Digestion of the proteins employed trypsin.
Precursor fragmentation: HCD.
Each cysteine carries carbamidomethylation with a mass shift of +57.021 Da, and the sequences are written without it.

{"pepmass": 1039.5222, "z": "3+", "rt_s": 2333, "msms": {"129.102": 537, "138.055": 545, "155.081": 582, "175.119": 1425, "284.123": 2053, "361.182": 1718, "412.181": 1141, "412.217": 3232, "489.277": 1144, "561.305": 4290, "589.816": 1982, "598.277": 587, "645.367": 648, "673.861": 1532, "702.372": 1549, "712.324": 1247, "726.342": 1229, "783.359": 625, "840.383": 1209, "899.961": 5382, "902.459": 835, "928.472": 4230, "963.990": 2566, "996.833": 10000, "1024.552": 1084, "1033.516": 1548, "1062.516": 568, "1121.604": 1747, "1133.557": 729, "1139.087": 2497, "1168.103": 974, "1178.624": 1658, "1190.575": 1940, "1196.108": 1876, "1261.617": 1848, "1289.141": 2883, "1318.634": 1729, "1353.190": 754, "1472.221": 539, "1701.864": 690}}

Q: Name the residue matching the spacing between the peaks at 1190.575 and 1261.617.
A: The interval measures 71.042 and matches alanine (A), residue mass 71.037.

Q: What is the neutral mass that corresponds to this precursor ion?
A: 3115.545 Da, which is the difference m/z − 1.00728 multiplied by 3.

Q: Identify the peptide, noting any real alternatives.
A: GAPGEKGEGGPPGVAGPPGGSGPAGPPGPQGVKGER (0.99)

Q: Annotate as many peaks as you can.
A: 175.119 (y1), 361.182 (y3), 489.277 (y4), 645.367 (y6), 1024.552 (y10), 1121.604 (y11), 561.305 (y11(2+)), 1178.624 (y12), 589.816 (y12(2+)), 673.861 (y14(2+)), 702.372 (y15(2+)), 1701.864 (y19), 899.961 (y20(2+)), 928.472 (y21(2+)), 963.990 (y22(2+)), 1139.087 (y26(2+)), 1196.108 (y28(2+)), 1289.141 (y30(2+)), 1353.190 (y31(2+)), 996.833 (y34(3+)), 412.181 (b5), 726.342 (b8), 783.359 (b9), 840.383 (b10), 1190.575 (b14), 1261.617 (b15), 1318.634 (b16), 1033.516 (precursor-18(3+)), 155.081 (int(PG)), 284.123 (int(PGE)), 412.217 (int(PGEK)), 598.277 (int(PGEKGE))